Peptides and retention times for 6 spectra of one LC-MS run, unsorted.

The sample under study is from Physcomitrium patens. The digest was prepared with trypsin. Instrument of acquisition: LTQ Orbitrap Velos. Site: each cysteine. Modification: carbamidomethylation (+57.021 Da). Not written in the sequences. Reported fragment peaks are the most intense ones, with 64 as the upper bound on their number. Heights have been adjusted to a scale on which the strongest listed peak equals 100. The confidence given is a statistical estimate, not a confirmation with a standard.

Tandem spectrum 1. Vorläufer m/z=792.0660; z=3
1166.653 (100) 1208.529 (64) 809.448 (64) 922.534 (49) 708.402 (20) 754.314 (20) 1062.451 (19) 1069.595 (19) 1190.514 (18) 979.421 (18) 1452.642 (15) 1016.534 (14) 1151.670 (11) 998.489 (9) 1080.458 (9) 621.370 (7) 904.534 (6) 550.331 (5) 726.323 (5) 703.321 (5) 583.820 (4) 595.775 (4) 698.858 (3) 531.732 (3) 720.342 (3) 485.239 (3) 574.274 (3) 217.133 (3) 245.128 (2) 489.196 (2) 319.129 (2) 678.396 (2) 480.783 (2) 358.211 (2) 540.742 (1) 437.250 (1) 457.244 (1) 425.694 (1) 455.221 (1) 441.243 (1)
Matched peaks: {"y3 +YVR": 437.250, "y4 +L": 550.331, "y5 +A": 621.370, "y6 +S": 708.402, "y7 +T": 809.448, "y8 +L": 922.534, "y9 +F": 1069.595, "y10 +P": 1166.653, "b4": 489.196, "b6 +QH": 754.314, "b8 +PQ": 979.421, "b9²⁺ +T": 540.742, "b10 +Q": 1208.529, "b12 +PF": 1452.642, "b9-H2O": 1062.451, "b9-H2O²⁺": 531.732, "b10-H2O": 1190.514, "a6": 726.323, "internal PF-CO": 217.133, "internal PF": 245.128, "internal PFL": 358.211, "internal PQTQ": 455.221}
First choice: [Gln->pyro-Glu]-QTFEQHPQTQPFLTSALYVR
How sure: 0.99
Elution time: 224.7 minutes

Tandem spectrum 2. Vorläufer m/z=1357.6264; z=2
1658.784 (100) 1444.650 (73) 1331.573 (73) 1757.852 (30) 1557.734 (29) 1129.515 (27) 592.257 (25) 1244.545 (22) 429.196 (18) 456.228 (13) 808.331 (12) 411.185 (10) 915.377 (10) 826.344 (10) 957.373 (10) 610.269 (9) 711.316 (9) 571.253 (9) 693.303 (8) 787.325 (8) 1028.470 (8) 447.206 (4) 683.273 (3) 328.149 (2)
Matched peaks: {"y4": 456.228, "y5 +D": 571.253, "y7 +TD": 787.325, "y8 +Q": 915.377, "y9 +L": 1028.470, "y10 +T": 1129.515, "y11 +D": 1244.545, "y12 +S": 1331.573, "y13 +L": 1444.650, "y14 +L": 1557.734, "y15 +T": 1658.784, "y16 +V": 1757.852, "b4": 447.206, "b5 +Y": 610.269, "b6 +T": 711.316, "b7 +D": 826.344, "b8 +M": 957.373, "b3-H2O": 328.149, "b4-H2O": 429.196, "b5-H2O": 592.257, "b6-H2O": 693.303, "b7-H2O": 808.331}
First choice: [Acetyl]-TTTTYTDMVTLLSDTLQTDDGHSR
How sure: 0.99
Elution time: 365.4 minutes

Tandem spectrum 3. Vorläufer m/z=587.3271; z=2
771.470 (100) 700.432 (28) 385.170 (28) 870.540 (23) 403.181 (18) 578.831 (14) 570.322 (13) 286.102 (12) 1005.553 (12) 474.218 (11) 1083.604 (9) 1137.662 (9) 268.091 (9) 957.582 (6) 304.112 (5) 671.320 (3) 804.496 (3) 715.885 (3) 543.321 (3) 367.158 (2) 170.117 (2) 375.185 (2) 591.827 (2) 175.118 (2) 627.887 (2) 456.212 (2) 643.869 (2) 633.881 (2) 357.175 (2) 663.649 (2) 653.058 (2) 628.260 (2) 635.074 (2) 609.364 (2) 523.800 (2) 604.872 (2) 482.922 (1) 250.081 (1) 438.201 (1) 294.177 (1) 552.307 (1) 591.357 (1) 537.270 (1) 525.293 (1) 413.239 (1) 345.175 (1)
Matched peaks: {"y1 +R": 175.118, "y5²⁺": 294.177, "y6 +I": 700.432, "y7 +A": 771.470, "y8 +V": 870.540, "b3 +[Acetyl]-SSS": 304.112, "b4 +V": 403.181, "b5 +A": 474.218, "y5-NH3": 570.322, "b3-H2O": 286.102, "b4-H2O": 385.170, "a4": 375.185, "internal SSVA": 345.175, "internal PTLT": 413.239}
First choice: [Acetyl]-SSSVAIPTLTR
How sure: 0.99
Elution time: 217.7 minutes

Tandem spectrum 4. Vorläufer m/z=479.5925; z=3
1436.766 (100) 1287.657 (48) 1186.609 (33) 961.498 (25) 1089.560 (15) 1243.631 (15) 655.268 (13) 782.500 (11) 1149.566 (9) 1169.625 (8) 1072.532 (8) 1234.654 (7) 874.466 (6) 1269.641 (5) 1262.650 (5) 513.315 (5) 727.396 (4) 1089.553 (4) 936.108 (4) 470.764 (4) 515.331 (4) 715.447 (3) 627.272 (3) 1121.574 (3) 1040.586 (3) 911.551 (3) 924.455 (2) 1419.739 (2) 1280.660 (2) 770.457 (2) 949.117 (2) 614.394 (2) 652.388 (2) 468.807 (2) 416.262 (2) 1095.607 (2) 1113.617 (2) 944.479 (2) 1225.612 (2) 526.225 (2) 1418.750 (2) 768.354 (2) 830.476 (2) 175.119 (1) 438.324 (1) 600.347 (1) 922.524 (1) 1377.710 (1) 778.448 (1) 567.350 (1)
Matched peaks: {"y1 +R": 175.119, "y5": 513.315, "y7 +LR": 782.500, "y8 +E": 911.551, "y9 +E": 1040.586, "y10 +E": 1169.625, "b4": 526.225, "b5 +E": 655.268, "b6 +L": 768.354, "b7 +R": 924.455, "b10 +GPA": 1149.566, "b11 +I": 1262.650, "y6-NH3": 652.388, "a5": 627.272, "a10": 1121.574, "a11": 1234.654, "prec": 1436.766}
First choice: [Gln->pyro-Glu]-QREEELRGPAIR
How sure: 0.98
Elution time: 108.6 minutes

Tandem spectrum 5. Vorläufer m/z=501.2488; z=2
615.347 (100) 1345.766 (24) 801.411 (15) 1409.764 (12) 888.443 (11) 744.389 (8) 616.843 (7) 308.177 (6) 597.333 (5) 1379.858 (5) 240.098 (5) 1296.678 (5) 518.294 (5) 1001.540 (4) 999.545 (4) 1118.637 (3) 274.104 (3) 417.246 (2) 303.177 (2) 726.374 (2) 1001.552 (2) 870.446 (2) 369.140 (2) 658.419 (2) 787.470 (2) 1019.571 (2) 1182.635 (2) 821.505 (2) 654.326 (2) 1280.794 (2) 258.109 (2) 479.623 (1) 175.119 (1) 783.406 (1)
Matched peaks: {"y1 +R": 175.119, "y3 +LE": 417.246, "y4 +T": 518.294, "y5 +P": 615.347, "y5²⁺": 308.177, "y6 +E": 744.389, "y7 +G": 801.411, "y8 +S": 888.443, "b3 +[Acetyl]-ASG": 258.109, "y5-H2O": 597.333, "y6-H2O": 726.374, "y7-H2O": 783.406, "b3-H2O": 240.098, "b4-H2O": 369.140, "internal SGE": 274.104}
First choice: [Acetyl]-ASGEPTLER
How sure: 0.99
Elution time: 124.1 minutes

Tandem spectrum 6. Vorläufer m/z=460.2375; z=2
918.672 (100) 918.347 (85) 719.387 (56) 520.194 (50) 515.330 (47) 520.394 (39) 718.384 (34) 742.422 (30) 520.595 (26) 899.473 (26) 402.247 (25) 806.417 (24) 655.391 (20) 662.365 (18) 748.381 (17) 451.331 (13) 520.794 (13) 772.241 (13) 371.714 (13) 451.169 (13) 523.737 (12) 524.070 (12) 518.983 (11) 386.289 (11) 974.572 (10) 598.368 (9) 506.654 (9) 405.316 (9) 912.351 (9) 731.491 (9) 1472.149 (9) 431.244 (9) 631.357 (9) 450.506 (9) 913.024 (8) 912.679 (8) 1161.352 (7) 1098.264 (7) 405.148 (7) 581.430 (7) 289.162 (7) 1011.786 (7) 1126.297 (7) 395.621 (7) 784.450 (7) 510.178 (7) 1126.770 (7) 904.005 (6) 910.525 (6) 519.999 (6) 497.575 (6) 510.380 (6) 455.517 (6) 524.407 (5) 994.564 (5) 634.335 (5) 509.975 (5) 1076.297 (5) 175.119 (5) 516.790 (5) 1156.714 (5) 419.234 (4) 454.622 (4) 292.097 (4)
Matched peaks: {"y1 +R": 175.119, "y2 +N": 289.162, "y3 +L": 402.247, "y4 +L": 515.330, "y5 +M[Oxidation]": 662.365, "y6 +G": 719.387, "y7 +S": 806.417, "b4": 405.148, "y5-CH4SO": 598.368, "y6-CH4SO": 655.391, "y7-CH4SO": 742.422}
First choice: [Acetyl]-ASGM[Oxidation]LLNR
How sure: 0.99
Elution time: 143.2 minutes